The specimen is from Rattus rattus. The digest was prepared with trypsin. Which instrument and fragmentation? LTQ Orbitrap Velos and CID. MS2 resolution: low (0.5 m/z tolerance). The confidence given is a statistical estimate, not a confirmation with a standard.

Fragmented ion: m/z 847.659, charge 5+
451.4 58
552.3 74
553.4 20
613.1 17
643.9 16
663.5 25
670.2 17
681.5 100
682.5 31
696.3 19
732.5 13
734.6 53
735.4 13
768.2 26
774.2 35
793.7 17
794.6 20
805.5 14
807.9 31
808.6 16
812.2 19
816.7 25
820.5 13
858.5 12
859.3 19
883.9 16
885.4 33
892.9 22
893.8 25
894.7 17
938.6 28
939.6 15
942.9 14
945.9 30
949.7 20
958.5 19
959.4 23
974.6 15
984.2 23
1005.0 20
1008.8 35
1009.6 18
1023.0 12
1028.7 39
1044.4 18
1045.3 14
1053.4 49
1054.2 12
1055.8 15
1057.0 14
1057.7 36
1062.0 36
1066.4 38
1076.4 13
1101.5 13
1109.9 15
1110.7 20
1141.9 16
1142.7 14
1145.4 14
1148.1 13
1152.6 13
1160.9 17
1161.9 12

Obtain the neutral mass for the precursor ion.
Multiplying (m/z − 1.00728) by 5 gives a neutral mass of 4233.259 Da.

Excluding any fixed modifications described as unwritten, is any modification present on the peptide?
Yes, it has an iTRAQ 8-plex tag on the N-terminus, an iTRAQ 8-plex tag on K2, an iTRAQ 8-plex tag on K21 and an iTRAQ 8-plex tag on K29.

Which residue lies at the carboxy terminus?
Lysine, K.

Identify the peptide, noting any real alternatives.
[iTRAQ8plex]-TK[iTRAQ8plex]SENGLEFTSSGSANTETTK[iTRAQ8plex]VNGSLETK[iTRAQ8plex] (prob. 0.99)

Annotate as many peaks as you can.
451.4 y1, 552.3 y2, 553.4 y2 isotope, 663.5 y3-H2O, 670.2 b7++, 681.5 y3, 682.5 y3 isotope, 734.6 b8++ or y15+++, 794.6 y4, 858.5 b10++, 938.6 y6, 939.6 y6 isotope, 945.9 b12++, 1008.8 y13++ or b14-H2O++, 1028.7 b21+++, 1053.4 b15++, 1062.0 b22+++, 1160.9 b17++

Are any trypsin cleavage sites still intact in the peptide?
2 skipped, after K2 and K21.

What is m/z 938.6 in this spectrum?
You are looking at y6 at m/z 938.6, which corresponds to the last 6 residues (GSLETK), charge 1+.

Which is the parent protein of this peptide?
Non-selective voltage-gated ion channel VDAC1 (Vdac1, Q9Z2L0, Rattus norvegicus), residues 33 to 61.